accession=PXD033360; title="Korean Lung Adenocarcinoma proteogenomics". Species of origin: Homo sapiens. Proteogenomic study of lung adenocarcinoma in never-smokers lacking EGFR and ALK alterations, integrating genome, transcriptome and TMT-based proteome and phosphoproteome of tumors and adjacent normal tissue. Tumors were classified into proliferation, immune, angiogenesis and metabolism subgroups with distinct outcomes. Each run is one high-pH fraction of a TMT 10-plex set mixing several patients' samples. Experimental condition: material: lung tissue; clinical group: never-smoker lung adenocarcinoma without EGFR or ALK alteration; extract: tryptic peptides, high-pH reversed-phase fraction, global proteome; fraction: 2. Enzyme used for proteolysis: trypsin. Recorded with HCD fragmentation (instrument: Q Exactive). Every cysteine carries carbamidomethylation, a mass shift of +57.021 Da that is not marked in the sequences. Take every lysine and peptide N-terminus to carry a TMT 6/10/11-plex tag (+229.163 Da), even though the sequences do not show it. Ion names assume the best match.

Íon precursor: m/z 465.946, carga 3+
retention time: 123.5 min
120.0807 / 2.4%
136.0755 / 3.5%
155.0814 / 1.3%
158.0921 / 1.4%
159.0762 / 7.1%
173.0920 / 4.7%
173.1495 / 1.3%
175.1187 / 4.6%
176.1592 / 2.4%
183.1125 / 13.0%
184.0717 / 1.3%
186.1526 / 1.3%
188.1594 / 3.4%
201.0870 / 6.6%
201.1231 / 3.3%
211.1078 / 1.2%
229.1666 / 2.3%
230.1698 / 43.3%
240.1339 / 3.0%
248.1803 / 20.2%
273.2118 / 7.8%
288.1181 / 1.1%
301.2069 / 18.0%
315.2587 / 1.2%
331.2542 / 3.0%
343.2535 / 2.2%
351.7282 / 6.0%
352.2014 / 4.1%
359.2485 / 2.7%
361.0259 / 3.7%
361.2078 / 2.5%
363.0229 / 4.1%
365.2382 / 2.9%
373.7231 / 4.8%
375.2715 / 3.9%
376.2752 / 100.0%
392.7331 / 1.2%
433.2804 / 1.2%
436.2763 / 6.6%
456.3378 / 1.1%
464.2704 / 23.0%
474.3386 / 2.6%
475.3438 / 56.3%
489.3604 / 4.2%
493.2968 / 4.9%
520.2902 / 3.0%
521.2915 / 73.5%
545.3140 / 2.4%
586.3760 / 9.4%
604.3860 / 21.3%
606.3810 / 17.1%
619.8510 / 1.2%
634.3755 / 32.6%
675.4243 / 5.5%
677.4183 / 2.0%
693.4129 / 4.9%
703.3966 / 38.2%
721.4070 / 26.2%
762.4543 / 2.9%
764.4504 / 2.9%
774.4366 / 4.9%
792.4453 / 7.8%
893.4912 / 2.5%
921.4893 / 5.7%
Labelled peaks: [(376.2752, "y1"), (475.3438, "y2"), (604.3860, "y3"), (675.4243, "y4"), (301.2069, "b1"), (464.2704, "b2"), (721.4070, "b5"), (792.4453, "b6"), (921.4893, "b7"), (359.2485, "y1-17"), (586.3760, "y3-18"), (703.3966, "b5-18"), (774.4366, "b6-18"), (273.2118, "a1"), (436.2763, "a2"), (693.4129, "a5"), (764.4504, "a6"), (893.4912, "a7"), (173.0920, "AE-28 internal"), (201.0870, "AE internal"), (136.0755, "Imm-Y"), (230.1698, "cleaved tag")]
Candidates, best first:
1. AYSVAAEVK (confidence 70%)
Precursor neutral mass: 1394.816 Da